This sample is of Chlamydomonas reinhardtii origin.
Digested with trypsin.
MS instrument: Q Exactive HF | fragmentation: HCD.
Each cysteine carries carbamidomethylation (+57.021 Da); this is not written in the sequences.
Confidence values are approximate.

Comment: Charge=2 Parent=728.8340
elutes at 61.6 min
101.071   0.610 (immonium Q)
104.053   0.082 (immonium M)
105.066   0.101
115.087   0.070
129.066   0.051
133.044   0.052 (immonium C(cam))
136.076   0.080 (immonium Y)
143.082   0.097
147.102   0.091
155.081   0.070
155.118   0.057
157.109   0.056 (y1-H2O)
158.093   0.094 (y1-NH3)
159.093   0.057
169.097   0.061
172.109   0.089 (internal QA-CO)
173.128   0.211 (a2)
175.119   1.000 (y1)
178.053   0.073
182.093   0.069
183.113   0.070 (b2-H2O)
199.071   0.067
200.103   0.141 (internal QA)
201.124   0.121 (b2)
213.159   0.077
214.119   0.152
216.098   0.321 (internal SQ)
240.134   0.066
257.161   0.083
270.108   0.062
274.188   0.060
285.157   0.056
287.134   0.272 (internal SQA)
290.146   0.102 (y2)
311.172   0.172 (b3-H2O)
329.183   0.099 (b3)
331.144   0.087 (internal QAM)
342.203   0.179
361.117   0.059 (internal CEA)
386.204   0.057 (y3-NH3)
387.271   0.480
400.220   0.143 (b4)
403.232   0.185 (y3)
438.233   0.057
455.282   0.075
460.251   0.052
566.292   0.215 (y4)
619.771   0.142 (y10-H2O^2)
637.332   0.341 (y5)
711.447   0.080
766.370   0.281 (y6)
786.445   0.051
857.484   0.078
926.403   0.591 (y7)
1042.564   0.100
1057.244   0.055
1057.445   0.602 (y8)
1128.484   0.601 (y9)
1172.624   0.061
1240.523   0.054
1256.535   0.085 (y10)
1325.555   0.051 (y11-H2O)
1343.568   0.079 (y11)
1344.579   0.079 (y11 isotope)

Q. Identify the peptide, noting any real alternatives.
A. ISQAMCEAYLDR (99%)